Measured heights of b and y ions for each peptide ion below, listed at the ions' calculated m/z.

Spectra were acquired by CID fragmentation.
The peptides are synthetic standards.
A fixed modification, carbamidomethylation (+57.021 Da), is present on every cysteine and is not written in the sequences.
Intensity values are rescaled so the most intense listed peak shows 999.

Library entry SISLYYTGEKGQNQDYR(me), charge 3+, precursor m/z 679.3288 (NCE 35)
918.432[999] y15++
736.842[360] y12++
818.374[300] y13++
604.786[130] y10++
655.310[130] y11++
874.916[70] y14++
352.198[50] y2
576.276[40] y9++
709.326[40] y5
842.894[40] b15++
564.303[30] b5
201.123[20] b2
288.155[20] b3
355.167[20] y5++
511.754[20] y8++
727.366[20] b6
894.406[20] y7
401.239[10] b4
467.225[10] y3
595.283[10] y4
664.330[10] b12++
721.352[10] b13++
785.381[10] b14++
828.414[10] b7

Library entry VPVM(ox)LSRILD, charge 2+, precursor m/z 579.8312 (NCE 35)
530.297[999] y9++
456.770[559] b8++
513.312[440] b9++
863.466[290] y7
716.430[250] y6
400.228[240] b7++
912.534[240] b8
799.449[200] b7
603.346[190] y5
962.534[180] y8
481.771[100] y8++
516.314[80] y4
443.232[70] b4
556.316[70] b5
197.128[60] b2
247.129[60] y2
432.236[60] y7++
296.197[40] b3
1059.587[40] y9
360.213[20] y3
643.348[20] b6
358.719[10] y6++
1025.618[10] b9

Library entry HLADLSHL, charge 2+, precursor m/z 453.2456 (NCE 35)
387.698[999] b7++
655.341[829] y6
251.150[639] b2
637.330[290] b6
437.214[230] b4
768.425[210] y7
469.277[180] y4
269.161[170] y2
132.102[100] y1
774.389[100] b7
584.304[80] y5
322.187[70] b3
356.193[70] y3
550.298[40] b5
384.716[20] y7++
235.142[10] y4++

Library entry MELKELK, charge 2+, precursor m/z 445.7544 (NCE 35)
630.419[999] y5
631.312[599] b5
261.090[490] b2
260.197[310] y2
744.396[310] b6
759.461[270] y6
389.239[180] y3
517.334[170] y4
147.113[110] y1
502.269[110] b4
316.160[100] b5++
374.174[90] b3
380.234[70] y6++
372.702[30] b6++
259.171[20] y4++

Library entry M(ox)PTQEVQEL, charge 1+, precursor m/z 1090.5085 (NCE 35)
959.414[999] b8
702.313[569] b6
830.371[390] b7
603.244[180] b5
745.373[160] y6
846.420[100] y7
474.202[50] b4
943.473[50] y8
389.203[20] y3
488.271[20] y4
617.314[20] y5

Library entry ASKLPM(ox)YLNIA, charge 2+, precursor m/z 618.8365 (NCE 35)
574.313[999] b10++
517.771[370] b9++
837.417[320] y7
920.491[250] b8
1034.534[230] b9
400.255[190] b4
950.502[160] y8
644.344[110] b6
807.407[100] b7
593.329[80] y5
539.802[70] y9++
287.171[60] b3
583.318[60] y10++
317.182[50] y3
203.139[40] y2
430.266[40] y4
497.308[40] b5
740.365[40] y6
460.749[20] b8++
1078.597[20] y9

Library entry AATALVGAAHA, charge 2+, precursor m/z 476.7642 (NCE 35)
426.210[999] y5
432.240[729] b10++
527.319[699] b6
525.278[509] y6
428.250[410] b5
405.727[260] y9++
369.188[240] y4
638.362[220] y7
584.340[200] b7
726.414[200] b9
655.377[170] b8
298.151[110] y3
227.114[80] y2
810.447[80] y9
315.166[70] b4
441.246[70] y10++
709.399[70] y8
244.129[40] b3
263.143[20] y6++
355.203[10] y8++

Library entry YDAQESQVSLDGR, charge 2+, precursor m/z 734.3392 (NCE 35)
547.283[999] y5
861.442[949] y8
990.485[839] y9
646.352[819] y6
347.167[519] y3
1121.511[460] b10
921.395[450] b8
460.251[430] y4
595.294[380] y11++
822.326[340] b7
607.236[310] b5
1236.538[280] b11
774.410[270] y7
1008.427[260] b9
232.140[220] y2
1118.544[200] y10
478.193[140] b4
694.268[140] b6
559.775[110] y10++
279.098[100] b2
1189.581[100] y11
350.135[90] b3
1293.559[40] b12
652.807[30] y12++
387.709[10] y7++
1304.608[10] y12

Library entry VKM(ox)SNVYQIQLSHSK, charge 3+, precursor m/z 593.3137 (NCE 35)
775.885[999] y13++
699.378[410] y6
571.320[360] y5
812.462[360] y7
458.236[230] y4
552.296[190] y9++
675.349[190] b6
702.367[180] y12++
966.471[160] b8
483.739[150] b8++
772.898[150] b13++
940.521[150] y8
540.281[140] b9++
462.238[130] b4
576.281[130] b5
406.735[100] y7++
838.413[90] b7
371.204[70] y3
839.933[70] y14++
228.171[60] b2
658.852[60] y11++
816.414[60] b14++
234.145[50] y2
375.206[50] b3
419.710[50] b7++
470.764[50] y8++
1079.555[50] b9
1103.584[50] y9
338.178[40] b6++
604.311[40] b10++
660.853[40] b11++
350.193[20] y6++
704.369[20] b12++
229.622[10] y4++
286.164[10] y5++
601.830[10] y10++

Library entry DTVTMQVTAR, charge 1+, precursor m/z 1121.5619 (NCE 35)
1006.535[999] y9
705.371[30] y6
775.365[30] b7
676.297[20] b6
806.419[20] y7
905.487[20] y8
417.198[10] b4

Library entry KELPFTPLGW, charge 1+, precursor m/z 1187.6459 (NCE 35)
716.398[999] b6
817.424[939] y7
472.255[659] y4
930.508[549] y8
983.556[529] b9
926.535[380] b8
573.303[230] y5
615.350[100] b5
813.451[40] b7
468.282[30] b4
1059.551[30] y9
371.229[20] b3
720.372[20] y6
375.203[10] y3

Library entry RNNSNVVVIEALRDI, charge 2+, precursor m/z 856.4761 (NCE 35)
790.929[999] b14++
1125.601[270] b10
587.351[240] y5
733.415[240] b13++
1126.683[130] y10
883.474[120] b8
784.406[100] b7
829.478[100] y7
996.559[100] b9
442.241[50] b8++
685.338[50] b6
716.394[50] y6
1196.638[50] b11
1555.844[50] y14
586.269[40] b5
928.546[40] y8
1027.615[40] y9
1309.722[40] b12
1327.758[40] y12
563.304[30] b10++
778.426[30] y14++
1240.726[30] y11
385.194[20] b3
498.783[20] b9++
516.314[20] y4
598.823[20] b11++
655.365[20] b12++
664.383[20] y12++
721.404[20] y13++
1441.801[20] y13
472.226[10] b4